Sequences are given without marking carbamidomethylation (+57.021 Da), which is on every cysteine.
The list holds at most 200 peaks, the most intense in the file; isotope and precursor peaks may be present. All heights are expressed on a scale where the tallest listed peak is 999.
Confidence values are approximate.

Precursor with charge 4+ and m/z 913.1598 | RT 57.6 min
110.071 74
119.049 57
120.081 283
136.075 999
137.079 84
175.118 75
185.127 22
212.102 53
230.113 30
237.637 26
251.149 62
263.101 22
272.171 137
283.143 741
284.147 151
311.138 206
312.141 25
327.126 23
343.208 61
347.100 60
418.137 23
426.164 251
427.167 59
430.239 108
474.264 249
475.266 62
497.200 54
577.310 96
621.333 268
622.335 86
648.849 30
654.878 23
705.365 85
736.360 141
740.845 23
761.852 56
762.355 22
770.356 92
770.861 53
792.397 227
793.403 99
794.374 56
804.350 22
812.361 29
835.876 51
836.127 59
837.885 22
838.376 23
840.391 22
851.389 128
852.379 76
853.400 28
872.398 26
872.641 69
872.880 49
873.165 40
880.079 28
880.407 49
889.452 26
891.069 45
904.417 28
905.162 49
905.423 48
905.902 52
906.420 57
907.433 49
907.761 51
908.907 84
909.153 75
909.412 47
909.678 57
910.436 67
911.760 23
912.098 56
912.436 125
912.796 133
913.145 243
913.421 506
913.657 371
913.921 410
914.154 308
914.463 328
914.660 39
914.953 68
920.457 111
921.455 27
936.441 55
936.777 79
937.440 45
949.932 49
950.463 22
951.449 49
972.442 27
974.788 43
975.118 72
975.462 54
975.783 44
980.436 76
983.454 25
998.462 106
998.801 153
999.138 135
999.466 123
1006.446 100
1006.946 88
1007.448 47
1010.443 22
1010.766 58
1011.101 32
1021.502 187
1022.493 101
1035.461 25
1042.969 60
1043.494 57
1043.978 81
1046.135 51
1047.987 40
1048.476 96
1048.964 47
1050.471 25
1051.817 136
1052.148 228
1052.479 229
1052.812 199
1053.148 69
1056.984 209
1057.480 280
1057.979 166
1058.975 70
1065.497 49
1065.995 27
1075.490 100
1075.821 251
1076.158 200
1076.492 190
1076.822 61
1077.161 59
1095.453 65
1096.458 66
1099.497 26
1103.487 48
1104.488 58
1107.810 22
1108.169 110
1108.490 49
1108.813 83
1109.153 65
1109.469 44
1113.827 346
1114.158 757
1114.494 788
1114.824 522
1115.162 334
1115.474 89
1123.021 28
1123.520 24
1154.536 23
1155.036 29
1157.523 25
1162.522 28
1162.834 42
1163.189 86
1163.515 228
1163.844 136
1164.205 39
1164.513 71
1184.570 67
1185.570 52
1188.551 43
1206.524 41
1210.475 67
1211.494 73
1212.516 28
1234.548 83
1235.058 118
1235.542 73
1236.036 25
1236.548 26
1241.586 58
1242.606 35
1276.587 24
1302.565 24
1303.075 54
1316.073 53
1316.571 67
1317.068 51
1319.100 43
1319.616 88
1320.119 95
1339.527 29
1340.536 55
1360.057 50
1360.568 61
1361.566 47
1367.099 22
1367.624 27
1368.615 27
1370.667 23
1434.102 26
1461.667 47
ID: YFDACADAVSKDELQRDKVVEDDEDDFPTTR
Match probability: 99%
PTMs: only the fixed ones
Elemental formula: C154H233N41O60S
Calculated monoisotopic mass: 3648.6162 Da
Backbone bonds with an ion: 18 of 30
Protein match: Ceramide transfer protein (CERT1, Q9Y5P4)
Protein's organism: Homo sapiens
Observed mass: 3648.610 Da
Residues the ladder does not order: A8-V9, S10-K18, P28-T30
Identified fragments: 120.081: immonium F | 136.075: immonium Y | 137.079: immonium Y 13C | 175.118: y1 | 237.637: y4(2+) | 263.101: int(FD) | 283.143: a2 | 284.147: a2 13C | 311.138: b2 | 312.141: b2 13C | 347.100: int(DAC) | 418.137: int(DACA) | 426.164: b3 | 427.167: b3 13C | 474.264: y4 | 475.266: y4 13C | 497.200: b4 | 621.333: y5 | 622.335: y5 13C | 736.360: y6 | 851.389: y7 | 852.379: b22(3+) | 908.907: parent-17(4+) | 909.153: parent-17(4+) 13C | 936.441: y24(3+) | 936.777: y24(3+) 13C | 974.788: y25(3+) | 975.118: y25(3+) 13C | 980.436: y8 | 998.462: y26(3+) | 998.801: y26(3+) 13C | 999.138: y26(3+) 13C2 | 999.466: y26(3+) 13C3 | 1010.443: b26(3+) | 1047.987: b18-18(2+) | 1048.476: b18-17(2+) | 1051.817: y27(3+) | 1052.148: y27(3+) 13C | 1052.479: y27(3+) 13C2 | 1052.812: y27(3+) 13C3 | 1056.984: b18(2+) | 1057.480: b18(2+) 13C | 1057.979: b18(2+) 13C2 | 1075.490: y28(3+) | 1075.821: y28(3+) 13C | 1076.158: y28(3+) 13C2 | 1076.492: y28(3+) 13C3 | 1095.453: y9 | 1096.458: y9 13C | 1113.827: y29(3+) | 1114.158: y29(3+) 13C | 1114.494: y29(3+) 13C2 | 1114.824: y29(3+) 13C3 | 1162.834: y30(3+) | 1210.475: y10 | 1211.494: b11-17 | 1319.100: y22(2+) | 1339.527: y11 | 1461.667: y25(2+)

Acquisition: Sample organism: Homo sapiens. The digestion used trypsin. Which fragmentation method? HCD.